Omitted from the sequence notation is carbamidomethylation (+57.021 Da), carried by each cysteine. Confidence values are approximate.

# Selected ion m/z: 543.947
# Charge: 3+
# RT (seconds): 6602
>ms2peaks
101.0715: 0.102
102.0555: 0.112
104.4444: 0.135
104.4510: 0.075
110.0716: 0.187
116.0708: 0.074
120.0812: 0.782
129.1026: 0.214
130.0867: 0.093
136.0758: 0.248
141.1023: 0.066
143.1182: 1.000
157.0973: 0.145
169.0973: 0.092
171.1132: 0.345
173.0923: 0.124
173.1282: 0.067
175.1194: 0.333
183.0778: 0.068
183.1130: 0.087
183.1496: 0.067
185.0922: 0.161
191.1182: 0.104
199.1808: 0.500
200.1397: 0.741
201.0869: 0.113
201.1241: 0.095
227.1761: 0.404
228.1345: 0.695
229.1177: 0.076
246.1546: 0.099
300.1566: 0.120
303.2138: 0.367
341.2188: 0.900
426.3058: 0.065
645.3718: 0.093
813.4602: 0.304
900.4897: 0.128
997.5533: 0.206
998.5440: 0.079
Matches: {"AVEAFDPSPANIDKR": "secure, 99%"}
PTMs: none
Molecular formula: C71H112N20O24
Calculated monoisotopic mass: 1628.8158 Da
Intensity explained: 39%
Residues whose order the peaks leave open: A1-V2, A4-D6, P9-A10, N11-D13
What each peak is:
a2	143.1182
imm F	120.0812
y2	303.2138
b2	171.1132
y1	175.1194
y7	813.4602
y9	997.5533
y8	900.4897
b3	300.1566
imm E	102.0555
y5	645.3718

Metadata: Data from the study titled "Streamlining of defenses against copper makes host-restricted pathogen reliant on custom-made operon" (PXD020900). The sample material stems from Bordetella bronchiseptica. Sample conditions: material: cells; medium: Stainer-Scholte medium. Proteolysis: trypsin. Data acquired on Q Exactive.